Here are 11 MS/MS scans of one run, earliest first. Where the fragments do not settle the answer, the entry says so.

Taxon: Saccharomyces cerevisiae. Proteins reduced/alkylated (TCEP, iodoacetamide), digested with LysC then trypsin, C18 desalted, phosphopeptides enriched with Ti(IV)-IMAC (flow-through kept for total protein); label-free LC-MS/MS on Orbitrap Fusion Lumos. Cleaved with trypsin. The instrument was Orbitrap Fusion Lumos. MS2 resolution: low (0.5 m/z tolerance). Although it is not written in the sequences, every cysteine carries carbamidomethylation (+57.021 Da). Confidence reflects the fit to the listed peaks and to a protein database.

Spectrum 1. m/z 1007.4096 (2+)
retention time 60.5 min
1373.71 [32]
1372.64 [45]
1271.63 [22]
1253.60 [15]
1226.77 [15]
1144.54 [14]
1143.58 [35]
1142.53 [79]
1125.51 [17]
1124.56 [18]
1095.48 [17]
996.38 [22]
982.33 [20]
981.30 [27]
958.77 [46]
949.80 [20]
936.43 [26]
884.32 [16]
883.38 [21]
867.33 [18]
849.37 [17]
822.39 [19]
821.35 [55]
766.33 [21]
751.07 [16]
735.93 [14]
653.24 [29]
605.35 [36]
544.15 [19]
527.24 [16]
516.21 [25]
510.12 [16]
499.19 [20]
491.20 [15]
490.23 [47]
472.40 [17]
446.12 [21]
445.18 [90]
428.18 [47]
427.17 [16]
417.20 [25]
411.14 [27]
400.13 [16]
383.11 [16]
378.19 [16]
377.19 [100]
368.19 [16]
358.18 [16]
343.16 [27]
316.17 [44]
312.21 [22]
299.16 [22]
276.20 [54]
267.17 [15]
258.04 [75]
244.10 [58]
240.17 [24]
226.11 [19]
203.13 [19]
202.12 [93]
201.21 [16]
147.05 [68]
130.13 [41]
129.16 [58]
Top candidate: SNNEVTEHS[Phospho]DSEDLTEK
Assignment confidence: almost certain, 98%
Runners-up: -
Ions assigned: 147.05 -> y1 +K; 276.20 -> y2 +E; 377.19 -> y3 +T; 490.23 -> y4 +L; 605.35 -> y5 +D; 821.35 -> y7 +SE; 936.43 -> y8 +D; 735.93 -> y12²⁺; 202.12 -> b2 +SN; 316.17 -> b3 +N; 445.18 -> b4 +E; 544.15 -> b5 +V; 129.16 -> y1-H2O; 1142.53 -> y10-H3PO4; 1271.63 -> y11-H3PO4; 1372.64 -> y12-H3PO4; 299.16 -> b3-NH3; 427.17 -> b4-H2O; 428.18 -> b4-NH3; 527.24 -> b5-NH3; 1095.48 -> b10-H3PO4; 417.20 -> a4; 516.21 -> a5; 883.38 -> a8; 958.77 -> parent-H3PO4²⁺; 378.19 -> y3 13C; 446.12 -> b4 13C; 491.20 -> y4 13C; 822.39 -> y7 13C; 1143.58 -> y10-H3PO4 13C; 1373.71 -> y12-H3PO4 13C

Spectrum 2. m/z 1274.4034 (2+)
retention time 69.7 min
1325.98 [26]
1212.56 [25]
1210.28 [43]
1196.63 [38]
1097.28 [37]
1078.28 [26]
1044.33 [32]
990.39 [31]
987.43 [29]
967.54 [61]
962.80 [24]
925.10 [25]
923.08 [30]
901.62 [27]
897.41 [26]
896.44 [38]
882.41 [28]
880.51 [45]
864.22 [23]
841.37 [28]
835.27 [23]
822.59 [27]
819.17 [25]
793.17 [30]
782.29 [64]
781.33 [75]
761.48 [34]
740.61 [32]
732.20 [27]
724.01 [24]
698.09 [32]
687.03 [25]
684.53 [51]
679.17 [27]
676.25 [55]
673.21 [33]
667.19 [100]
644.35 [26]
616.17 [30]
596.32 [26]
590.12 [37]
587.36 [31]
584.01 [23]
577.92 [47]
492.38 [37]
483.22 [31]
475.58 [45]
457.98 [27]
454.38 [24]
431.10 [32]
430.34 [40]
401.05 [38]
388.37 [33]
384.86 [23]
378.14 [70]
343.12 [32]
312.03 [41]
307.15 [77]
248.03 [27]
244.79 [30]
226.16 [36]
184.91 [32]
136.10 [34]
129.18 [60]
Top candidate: ENNNGS[Phospho]DDES[Phospho]DDESVNCEACK
Assignment confidence: more likely than not, 65%
Runners-up: ENNNGSDDES[Phospho]DDES[Phospho]VNCEACK - less likely, 15%; ENNNGS[Phospho]DDESDDES[Phospho]VNCEACK - less likely, 10%
Ions assigned, assuming the first: 307.15 -> y2 +CK; 378.14 -> y3 +A; 667.19 -> y5 +CE; 781.33 -> y6 +N; 880.51 -> y7 +V; 967.54 -> y8 +S; 1210.28 -> y20²⁺; 129.18 -> y1-H2O; 226.16 -> b2-H2O; 454.38 -> b4-H2O; 679.17 -> b6-NH3; 793.17 -> b7-H2O

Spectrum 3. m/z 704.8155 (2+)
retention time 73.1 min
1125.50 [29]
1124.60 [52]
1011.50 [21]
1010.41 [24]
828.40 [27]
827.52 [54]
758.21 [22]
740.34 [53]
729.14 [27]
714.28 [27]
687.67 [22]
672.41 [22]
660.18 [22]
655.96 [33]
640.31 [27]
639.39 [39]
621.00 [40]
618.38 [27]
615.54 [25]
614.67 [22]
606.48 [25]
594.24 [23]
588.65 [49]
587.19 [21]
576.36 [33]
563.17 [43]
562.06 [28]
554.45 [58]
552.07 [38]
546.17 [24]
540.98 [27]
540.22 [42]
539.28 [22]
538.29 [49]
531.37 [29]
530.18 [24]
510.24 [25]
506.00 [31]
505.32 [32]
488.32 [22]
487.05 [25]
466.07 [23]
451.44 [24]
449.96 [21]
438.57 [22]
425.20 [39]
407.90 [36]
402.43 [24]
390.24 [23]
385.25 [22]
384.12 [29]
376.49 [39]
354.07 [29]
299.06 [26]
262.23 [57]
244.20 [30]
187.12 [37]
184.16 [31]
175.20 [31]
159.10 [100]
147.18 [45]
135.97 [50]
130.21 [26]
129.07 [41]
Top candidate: SVNS[Phospho]NSTTLYSR
Assignment confidence: highly likely, 95%
Runners-up: -
Ions assigned: 175.20 -> y1 +R; 262.23 -> y2 +S; 425.20 -> y3 +Y; 538.29 -> y4 +L; 639.39 -> y5 +T; 740.34 -> y6 +T; 827.52 -> y7 +S; 187.12 -> b2 +SV; 244.20 -> y2-H2O; 506.00 -> y9-H3PO4²⁺; 1124.60 -> y10-H3PO4; 672.41 -> b7-H3PO4; 159.10 -> a2; 655.96 -> parent-H3PO4²⁺; 135.97 -> imm. Y; 539.28 -> y4 13C; 828.40 -> y7 13C; 1125.50 -> y10-H3PO4 13C

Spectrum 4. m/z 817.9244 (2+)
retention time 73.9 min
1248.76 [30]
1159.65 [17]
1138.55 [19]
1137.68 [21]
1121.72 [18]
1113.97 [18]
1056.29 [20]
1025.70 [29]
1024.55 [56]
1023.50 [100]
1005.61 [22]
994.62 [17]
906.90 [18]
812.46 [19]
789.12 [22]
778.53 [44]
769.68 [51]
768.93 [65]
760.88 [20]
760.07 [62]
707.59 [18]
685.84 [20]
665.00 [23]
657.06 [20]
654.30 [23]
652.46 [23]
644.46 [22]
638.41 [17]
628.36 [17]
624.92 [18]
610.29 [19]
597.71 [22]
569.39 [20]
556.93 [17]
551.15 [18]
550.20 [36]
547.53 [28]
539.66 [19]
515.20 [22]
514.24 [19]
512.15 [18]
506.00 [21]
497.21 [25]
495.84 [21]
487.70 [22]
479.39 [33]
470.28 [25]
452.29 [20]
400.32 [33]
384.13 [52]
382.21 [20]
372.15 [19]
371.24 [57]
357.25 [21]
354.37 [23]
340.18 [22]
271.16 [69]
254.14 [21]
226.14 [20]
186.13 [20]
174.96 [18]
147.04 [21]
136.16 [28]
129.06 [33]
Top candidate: KGTINPSNSS[Phospho]VVPVR
Assignment confidence: more likely than not, 80%
Runners-up: KGTINPSNS[Phospho]SVVPVR - less likely, 20%
Ions assigned, assuming the first: 174.96 -> y1 +R; 371.24 -> y3 +PV; 470.28 -> y4 +V; 569.39 -> y5 +V; 1024.55 -> y9; 1121.72 -> y10 +P; 186.13 -> b2 +KG; 400.32 -> b4 +TI; 514.24 -> b5 +N; 812.46 -> b8 +PSN; 452.29 -> y4-H2O; 638.41 -> y6-H3PO4; 1023.50 -> y10-H3PO4; 1137.68 -> y11-H3PO4; 382.21 -> b4-H2O; 497.21 -> b5-NH3; 768.93 -> parent-H3PO4²⁺; 372.15 -> y3 13C; 1025.70 -> y9 13C; 1138.55 -> y11-H3PO4 13C

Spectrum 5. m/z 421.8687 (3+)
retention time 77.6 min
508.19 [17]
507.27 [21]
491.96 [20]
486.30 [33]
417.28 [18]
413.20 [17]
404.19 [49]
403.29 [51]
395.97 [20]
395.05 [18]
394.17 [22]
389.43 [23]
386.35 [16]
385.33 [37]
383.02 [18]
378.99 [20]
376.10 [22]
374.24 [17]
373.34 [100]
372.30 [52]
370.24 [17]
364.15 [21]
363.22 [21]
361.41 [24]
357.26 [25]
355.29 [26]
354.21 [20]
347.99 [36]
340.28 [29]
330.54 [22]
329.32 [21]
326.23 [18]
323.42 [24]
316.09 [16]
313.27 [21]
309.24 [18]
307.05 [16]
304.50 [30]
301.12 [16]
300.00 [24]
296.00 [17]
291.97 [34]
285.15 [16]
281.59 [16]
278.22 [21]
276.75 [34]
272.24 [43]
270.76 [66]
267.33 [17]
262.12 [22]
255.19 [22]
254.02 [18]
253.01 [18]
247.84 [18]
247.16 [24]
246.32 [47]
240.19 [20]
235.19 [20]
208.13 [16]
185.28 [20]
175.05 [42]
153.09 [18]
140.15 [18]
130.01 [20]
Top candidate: KYSMST[Phospho]LTPR
Assignment confidence: less likely, 30%
Runners-up: KYSMS[Phospho]TLTPR - less likely, 30%; KYS[Phospho]MSTLTPR - less likely, 30%
Ions assigned, assuming the first: 175.05 -> y1 +R; 272.24 -> y2 +P; 373.34 -> y3 +T; 486.30 -> y4 +L; 291.97 -> b2 +KY; 374.24 -> y3 13C

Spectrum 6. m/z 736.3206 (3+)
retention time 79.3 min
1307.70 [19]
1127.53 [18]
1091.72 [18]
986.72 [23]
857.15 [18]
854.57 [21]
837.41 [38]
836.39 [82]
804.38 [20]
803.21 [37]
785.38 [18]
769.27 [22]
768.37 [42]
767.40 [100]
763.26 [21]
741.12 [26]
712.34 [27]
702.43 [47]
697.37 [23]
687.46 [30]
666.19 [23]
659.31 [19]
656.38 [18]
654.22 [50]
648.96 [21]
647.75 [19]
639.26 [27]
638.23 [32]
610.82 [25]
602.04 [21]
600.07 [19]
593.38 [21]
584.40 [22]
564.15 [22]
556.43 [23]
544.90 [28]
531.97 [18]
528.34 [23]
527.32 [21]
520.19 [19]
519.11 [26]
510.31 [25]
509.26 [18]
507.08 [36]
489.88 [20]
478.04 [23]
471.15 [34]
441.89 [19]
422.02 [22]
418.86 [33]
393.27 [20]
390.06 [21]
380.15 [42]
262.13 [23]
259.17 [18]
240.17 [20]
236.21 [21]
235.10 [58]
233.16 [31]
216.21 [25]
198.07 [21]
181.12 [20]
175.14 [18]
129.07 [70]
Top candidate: HPYEEFPTGSKS[Phospho]PYNMSR
Assignment confidence: about even, 60%
Runners-up: HPYEEFPTGS[Phospho]KSPYNMSR - less likely, 30%; HPYEEFPT[Phospho]GSKSPYNMSR - less likely, 10%
Ions assigned, assuming the first: 175.14 -> y1 +R; 262.13 -> y2 +S; 393.27 -> y3 +M; 507.08 -> y4 +N; 767.40 -> y6 +PY; 654.22 -> y11²⁺; 702.43 -> y12²⁺ +P; 235.10 -> b2 +HP; 527.32 -> b4 +YE; 656.38 -> b5 +E; 803.21 -> b6 +F; 836.39 -> y7-H3PO4; 418.86 -> y7-H3PO4²⁺; 380.15 -> b3-H2O; 638.23 -> b5-H2O; 564.15 -> b10-H2O²⁺; 986.72 -> y16²⁺ or y17-H3PO4²⁺; 768.37 -> y6 13C; 804.38 -> b6 13C; 837.41 -> y7-H3PO4 13C

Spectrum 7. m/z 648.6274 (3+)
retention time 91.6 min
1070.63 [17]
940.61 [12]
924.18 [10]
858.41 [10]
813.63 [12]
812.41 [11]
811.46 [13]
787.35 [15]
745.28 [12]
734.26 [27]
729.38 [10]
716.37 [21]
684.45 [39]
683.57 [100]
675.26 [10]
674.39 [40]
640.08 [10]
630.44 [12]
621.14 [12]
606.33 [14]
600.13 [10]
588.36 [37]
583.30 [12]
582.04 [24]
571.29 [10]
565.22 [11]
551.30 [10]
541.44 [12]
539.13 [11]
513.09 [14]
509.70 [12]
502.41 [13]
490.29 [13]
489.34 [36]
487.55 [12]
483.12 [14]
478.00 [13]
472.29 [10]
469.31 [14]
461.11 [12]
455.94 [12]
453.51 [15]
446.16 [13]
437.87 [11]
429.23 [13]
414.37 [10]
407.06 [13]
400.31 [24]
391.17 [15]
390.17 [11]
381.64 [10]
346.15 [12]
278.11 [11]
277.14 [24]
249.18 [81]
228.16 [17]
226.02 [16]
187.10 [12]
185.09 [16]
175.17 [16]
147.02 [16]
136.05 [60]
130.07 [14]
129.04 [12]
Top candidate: ENT[Phospho]FENSSPAAQVVSQR
Assignment confidence: more likely than not, 65%
Runners-up: ENTFENSS[Phospho]PAAQVVSQR - less likely, 30%; ENTFENS[Phospho]SPAAQVVSQR - less likely, 5%
Ions assigned, assuming the first: 175.17 -> y1 +R; 390.17 -> y3 +SQ; 489.34 -> y4 +V; 588.36 -> y5 +V; 716.37 -> y6 +Q; 858.41 -> y8 +AA; 565.22 -> y11²⁺ +SSP; 472.29 -> y4-NH3; 571.29 -> y5-NH3; 407.06 -> b3-H2O; 446.16 -> b8-H3PO4²⁺; 787.35 -> y7 or a6; 490.29 -> y4 13C

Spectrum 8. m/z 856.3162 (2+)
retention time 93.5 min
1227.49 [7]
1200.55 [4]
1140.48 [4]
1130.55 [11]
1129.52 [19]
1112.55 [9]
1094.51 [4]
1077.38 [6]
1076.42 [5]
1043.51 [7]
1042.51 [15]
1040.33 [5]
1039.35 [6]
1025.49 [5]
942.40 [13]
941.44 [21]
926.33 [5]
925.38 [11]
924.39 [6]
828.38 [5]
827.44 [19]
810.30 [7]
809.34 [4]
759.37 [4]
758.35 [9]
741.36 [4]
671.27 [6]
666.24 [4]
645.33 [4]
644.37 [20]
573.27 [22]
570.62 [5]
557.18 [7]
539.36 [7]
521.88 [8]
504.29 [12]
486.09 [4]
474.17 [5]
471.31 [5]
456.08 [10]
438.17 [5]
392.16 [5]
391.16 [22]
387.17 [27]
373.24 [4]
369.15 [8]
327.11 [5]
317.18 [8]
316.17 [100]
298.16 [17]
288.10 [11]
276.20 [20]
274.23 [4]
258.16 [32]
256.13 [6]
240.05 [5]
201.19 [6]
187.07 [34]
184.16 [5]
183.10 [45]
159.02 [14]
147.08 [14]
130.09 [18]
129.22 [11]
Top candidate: [Acetyl]-SADASTNS[Phospho]NAS[Phospho]LDEK
Assignment confidence: more likely than not, 75%
Runners-up: [Acetyl]-SADAST[Phospho]NSNAS[Phospho]LDEK - less likely, 15%
Ions assigned, assuming the first: 147.08 -> y1 +K; 276.20 -> y2 +E; 391.16 -> y3 +D; 504.29 -> y4 +L; 130.09 -> b1 +[Acetyl]-S; 201.19 -> b2 +A; 316.17 -> b3 +D; 387.17 -> b4 +A; 474.17 -> b5 +S; 258.16 -> y2-H2O; 373.24 -> y3-H2O; 573.27 -> y5-H3PO4; 644.37 -> y6-H3PO4; 925.38 -> y8-H3PO4; 1039.35 -> y9-H3PO4; 1140.48 -> y10-H3PO4; 1227.49 -> y11-H3PO4; 183.10 -> b2-H2O; 298.16 -> b3-H2O; 369.15 -> b4-H2O; 456.08 -> b5-H2O; 557.18 -> b6-H2O; 288.10 -> a3; 758.35 -> b8-H3PO4 or y7-H3PO4; 392.16 -> y3 13C; 645.33 -> y6-H3PO4 13C; 926.33 -> y8-H3PO4 13C

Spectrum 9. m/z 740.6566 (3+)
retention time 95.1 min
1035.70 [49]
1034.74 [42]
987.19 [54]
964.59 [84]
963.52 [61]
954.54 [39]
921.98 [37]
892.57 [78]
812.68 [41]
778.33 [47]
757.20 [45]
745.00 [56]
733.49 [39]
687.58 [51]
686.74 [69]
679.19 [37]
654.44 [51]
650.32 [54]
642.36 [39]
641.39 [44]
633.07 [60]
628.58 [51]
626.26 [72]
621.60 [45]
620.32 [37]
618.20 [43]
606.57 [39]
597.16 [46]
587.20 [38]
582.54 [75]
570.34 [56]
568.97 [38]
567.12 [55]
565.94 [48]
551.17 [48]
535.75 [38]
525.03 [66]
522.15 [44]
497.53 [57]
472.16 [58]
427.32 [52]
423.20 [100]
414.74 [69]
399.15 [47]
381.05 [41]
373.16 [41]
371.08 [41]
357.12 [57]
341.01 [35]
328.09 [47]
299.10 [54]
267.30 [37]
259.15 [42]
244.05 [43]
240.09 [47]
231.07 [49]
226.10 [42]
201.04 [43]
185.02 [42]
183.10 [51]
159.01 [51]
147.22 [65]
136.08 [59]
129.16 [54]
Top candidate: EES[Phospho]VGSDDDATAANQQVYLK
Assignment confidence: about even, 55%
Runners-up: EESVGS[Phospho]DDDATAANQQVYLK - less likely, 30%; EESVGSDDDAT[Phospho]AANQQVYLK - less likely, 10%
Ions assigned, assuming the first: 147.22 -> y1 +K; 423.20 -> y3 +YL; 522.15 -> y4 +V; 650.32 -> y5 +Q; 778.33 -> y6 +Q; 892.57 -> y7 +N; 963.52 -> y8 +A; 1034.74 -> y9 +A; 259.15 -> b2 +EE; 525.03 -> b4 +S[Phospho]V; 231.07 -> a2; 136.08 -> imm. Y

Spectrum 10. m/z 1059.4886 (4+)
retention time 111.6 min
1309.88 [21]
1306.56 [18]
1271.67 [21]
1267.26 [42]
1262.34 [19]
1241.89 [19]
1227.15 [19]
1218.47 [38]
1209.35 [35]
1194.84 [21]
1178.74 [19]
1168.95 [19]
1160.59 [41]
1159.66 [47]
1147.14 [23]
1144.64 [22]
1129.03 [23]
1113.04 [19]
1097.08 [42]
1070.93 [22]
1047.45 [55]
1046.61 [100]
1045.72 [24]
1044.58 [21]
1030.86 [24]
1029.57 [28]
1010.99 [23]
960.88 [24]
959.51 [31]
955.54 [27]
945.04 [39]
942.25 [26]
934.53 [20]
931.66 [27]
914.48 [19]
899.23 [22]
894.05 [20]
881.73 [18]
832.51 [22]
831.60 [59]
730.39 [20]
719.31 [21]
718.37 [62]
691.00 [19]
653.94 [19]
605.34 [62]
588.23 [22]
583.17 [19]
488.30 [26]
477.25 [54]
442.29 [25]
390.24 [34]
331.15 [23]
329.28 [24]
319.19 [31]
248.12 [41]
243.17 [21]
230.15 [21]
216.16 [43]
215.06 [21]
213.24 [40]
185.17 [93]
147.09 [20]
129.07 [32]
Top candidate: VISQDTQPHQQKS[Phospho]PS[Phospho]HDNEAGSVDNSEISQLLQSAATK
Assignment confidence: less likely, 20%
Runners-up: VISQDTQPHQQKS[Phospho]PSHDNEAGS[Phospho]VDNSEISQLLQSAATK - less likely, 20%; VISQDTQPHQQKS[Phospho]PSHDNEAGSVDNS[Phospho]EISQLLQSAATK - less likely, 15%; none of these - about even, 45%
Ions assigned, assuming the first: 147.09 -> y1 +K; 248.12 -> y2 +T; 319.19 -> y3 +A; 390.24 -> y4 +A; 477.25 -> y5 +S; 605.34 -> y6 +Q; 718.37 -> y7 +L; 831.60 -> y8 +L; 959.51 -> y9 +Q; 1046.61 -> y10 +S; 1159.66 -> y11 +I; 213.24 -> b2 +VI; 1194.84 -> b20²⁺; 129.07 -> y1-H2O; 230.15 -> y2-H2O; 588.23 -> y6-NH3; 1029.57 -> y10-NH3; 1271.67 -> y12-NH3; 730.39 -> b13-H3PO4²⁺; 1045.72 -> b18-H3PO4²⁺; 1267.26 -> b23-H3PO4²⁺; 185.17 -> a2; 719.31 -> y7 13C; 832.51 -> y8 13C; 1047.45 -> y10 13C; 1160.59 -> y11 13C

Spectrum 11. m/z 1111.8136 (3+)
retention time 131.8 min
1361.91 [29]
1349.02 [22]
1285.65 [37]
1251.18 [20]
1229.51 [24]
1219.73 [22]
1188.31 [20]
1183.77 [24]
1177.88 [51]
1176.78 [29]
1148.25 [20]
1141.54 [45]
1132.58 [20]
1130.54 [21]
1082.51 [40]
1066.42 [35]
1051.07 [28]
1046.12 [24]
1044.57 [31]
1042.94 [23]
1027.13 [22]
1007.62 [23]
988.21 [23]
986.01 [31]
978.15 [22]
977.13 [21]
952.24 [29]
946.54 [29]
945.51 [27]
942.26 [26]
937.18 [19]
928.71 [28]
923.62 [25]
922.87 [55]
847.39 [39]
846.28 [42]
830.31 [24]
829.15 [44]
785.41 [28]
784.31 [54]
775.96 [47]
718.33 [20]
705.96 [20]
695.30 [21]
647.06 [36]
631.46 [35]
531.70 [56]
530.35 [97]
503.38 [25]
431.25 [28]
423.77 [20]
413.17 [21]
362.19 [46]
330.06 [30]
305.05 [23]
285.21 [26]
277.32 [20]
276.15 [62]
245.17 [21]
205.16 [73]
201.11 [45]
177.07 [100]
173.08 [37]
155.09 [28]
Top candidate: GFAEDGDEDDVLEYIGS[Phospho]ETEHVQSTPAGGTK
Assignment confidence: about even, 55%
Runners-up: GFAEDGDEDDVLEYIGSET[Phospho]EHVQSTPAGGTK - less likely, 30%; none of these - less likely, 15%
Ions assigned, assuming the first: 305.05 -> y3 +GTK; 362.19 -> y4 +G; 530.35 -> y6 +PA; 631.46 -> y7 +T; 718.33 -> y8 +S; 846.28 -> y9 +Q; 423.77 -> y9²⁺; 945.51 -> y10 +V; 1082.51 -> y11 +H; 977.13 -> y27³⁺; 205.16 -> b2 +GF; 276.15 -> b3 +A; 1027.13 -> y19-H2O²⁺; 177.07 -> a2